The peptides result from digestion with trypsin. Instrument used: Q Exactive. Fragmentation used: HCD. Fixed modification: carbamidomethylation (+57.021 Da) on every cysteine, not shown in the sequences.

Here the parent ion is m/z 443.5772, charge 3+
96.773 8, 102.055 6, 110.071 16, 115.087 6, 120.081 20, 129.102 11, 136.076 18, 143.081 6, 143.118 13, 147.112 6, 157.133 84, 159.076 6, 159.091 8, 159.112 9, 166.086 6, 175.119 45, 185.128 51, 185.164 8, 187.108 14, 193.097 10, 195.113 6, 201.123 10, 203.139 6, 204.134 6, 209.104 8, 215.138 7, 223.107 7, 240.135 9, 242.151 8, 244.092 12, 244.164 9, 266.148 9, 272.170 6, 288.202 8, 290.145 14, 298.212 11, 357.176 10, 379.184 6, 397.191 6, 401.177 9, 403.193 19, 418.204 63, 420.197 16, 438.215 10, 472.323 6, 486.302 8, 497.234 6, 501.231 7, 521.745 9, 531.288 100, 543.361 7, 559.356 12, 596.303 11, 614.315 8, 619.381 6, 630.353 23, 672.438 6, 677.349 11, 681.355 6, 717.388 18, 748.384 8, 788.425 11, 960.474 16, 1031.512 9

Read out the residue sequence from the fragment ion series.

Converting the precursor at m/z 443.5772 (3+) to neutral mass gives 1327.710 Da.

The y series is read from the C-terminus and starts from water plus a proton (19.018):
y1 175.119: +156.101 = R
y2 290.145: +115.026 = D
y3 418.204: +128.059 = Q
y4 531.288: +113.084 = L/I
y5 630.353: +99.065 = V
y6 717.388: +87.035 = S
y7 788.425: +71.037 = A
y9 960.474: +172.049 = tentatively D + G, order unknown
y10 1031.512: +71.038 = A
MH+ minus the last y ion: 297.21 = a stretch that the mass alone does not identify

In the b series, reading runs from the N-terminus and begins at a proton (1.007):
b2 185.128: +184.121 = tentatively A + L/I, order unknown
b3 298.212: +113.084 = L/I

These steps get as far as <gap 184.121>LA<gap 172.049>ASVLQDR, leaving the gaps open. Mass does not tell L from I, so L stands for either.

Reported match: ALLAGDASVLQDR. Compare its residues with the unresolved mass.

AL weighs 184.121, for the gap of 184.121.
GD weighs 172.048, for the gap of 172.049.
Its calculated mass is 1327.710 Da, and the precursor gives 1327.710.

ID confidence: 0.99
Explained peaks: {"y4": 531.288, "a2": 157.133, "y3": 418.204, "b2": 185.128, "y1": 175.119, "y5": 630.353, "y6": 717.388, "y9": 960.474, "y2": 290.145, "SV internal": 187.108, "QD internal": 244.092, "b3": 298.212, "y7": 788.425, "LQD internal": 357.176, "y4^2+": 266.148, "y3-17": 401.177, "SV-28 internal": 159.112, "y10": 1031.512, "LQ internal": 242.151, "AS internal": 159.076, "b8-18": 681.355}